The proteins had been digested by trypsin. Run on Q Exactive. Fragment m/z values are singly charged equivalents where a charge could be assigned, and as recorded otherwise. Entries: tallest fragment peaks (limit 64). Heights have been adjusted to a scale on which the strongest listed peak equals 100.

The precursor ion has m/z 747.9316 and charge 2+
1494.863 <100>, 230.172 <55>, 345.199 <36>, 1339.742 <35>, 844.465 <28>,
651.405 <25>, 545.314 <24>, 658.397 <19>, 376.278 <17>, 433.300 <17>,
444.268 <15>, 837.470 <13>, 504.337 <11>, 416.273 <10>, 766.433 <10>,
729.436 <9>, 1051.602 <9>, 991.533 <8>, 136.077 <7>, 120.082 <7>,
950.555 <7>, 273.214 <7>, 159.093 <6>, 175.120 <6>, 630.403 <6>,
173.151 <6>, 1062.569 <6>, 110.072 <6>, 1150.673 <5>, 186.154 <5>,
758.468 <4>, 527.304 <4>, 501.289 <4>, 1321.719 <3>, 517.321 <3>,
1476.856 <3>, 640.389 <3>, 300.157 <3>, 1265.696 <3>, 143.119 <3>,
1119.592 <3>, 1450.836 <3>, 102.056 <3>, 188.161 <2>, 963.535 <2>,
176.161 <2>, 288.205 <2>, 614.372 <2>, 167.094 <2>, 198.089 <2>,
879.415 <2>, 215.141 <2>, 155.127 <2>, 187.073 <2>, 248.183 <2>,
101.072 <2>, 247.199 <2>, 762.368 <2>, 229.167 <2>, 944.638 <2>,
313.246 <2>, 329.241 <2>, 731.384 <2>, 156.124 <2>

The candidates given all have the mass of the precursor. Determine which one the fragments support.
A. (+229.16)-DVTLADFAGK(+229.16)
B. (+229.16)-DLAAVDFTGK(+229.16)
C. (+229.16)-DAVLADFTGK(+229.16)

Option A. The b and y ion matches total 18 for A, 6 for B and 6 for C.

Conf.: high, 99%
Peak identities: 376.278: y1, 433.300: y2, 504.337: y3, 651.405: y4, 766.433: y5, 837.470: y6, 950.555: y7, 1051.602: y8, 1150.673: y9, 345.199: b1, 444.268: b2, 545.314: b3, 658.397: b4, 729.436: b5, 844.465: b6, 991.533: b7, 1062.569: b8, 1119.592: b9, 527.304: b3-H2O, 640.389: b4-H2O, 416.273: a2, 517.321: a3, 630.403: a4, 963.535: a7, 1494.863: p, 187.073: AD internal, 215.141: TL internal, 300.157: LAD internal, 120.082: imm. F, 230.172: intact tag